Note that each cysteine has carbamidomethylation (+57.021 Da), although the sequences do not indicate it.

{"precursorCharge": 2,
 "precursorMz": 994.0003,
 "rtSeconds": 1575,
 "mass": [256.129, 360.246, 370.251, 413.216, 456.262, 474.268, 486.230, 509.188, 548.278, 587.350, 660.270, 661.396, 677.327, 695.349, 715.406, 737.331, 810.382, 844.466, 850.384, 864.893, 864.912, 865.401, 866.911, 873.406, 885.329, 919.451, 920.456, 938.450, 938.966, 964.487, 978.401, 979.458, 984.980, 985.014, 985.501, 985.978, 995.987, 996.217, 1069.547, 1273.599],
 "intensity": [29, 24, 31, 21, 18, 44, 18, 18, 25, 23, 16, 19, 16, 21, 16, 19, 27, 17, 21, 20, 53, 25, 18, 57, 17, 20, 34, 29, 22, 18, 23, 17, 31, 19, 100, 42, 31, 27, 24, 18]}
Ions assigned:
y4: 474.268
y5: 587.350
y6: 715.406
y7: 844.466
y14²⁺: 873.406
b3: 370.251
b7: 919.451
b14²⁺: 850.384
y4-H2O: 456.262
y8-NH3: 964.487
y14-NH3²⁺: 864.893
precursor-H2O²⁺: 984.980
precursor-NH3²⁺: 985.501
YEES internal: 509.188
y14-NH3²⁺+i: 865.401
Top candidate: LKQQYEESHEQIDALR (low); alternatively IKQQYEESHEQIDALR (low)

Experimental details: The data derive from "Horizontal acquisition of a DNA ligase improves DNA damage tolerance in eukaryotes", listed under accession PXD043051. The sample was obtained from Adineta vaga. Conditions of this sample: material: whole animal soluble protein extract. The digest was prepared with trypsin. Acquisition instrument: timsTOF Pro.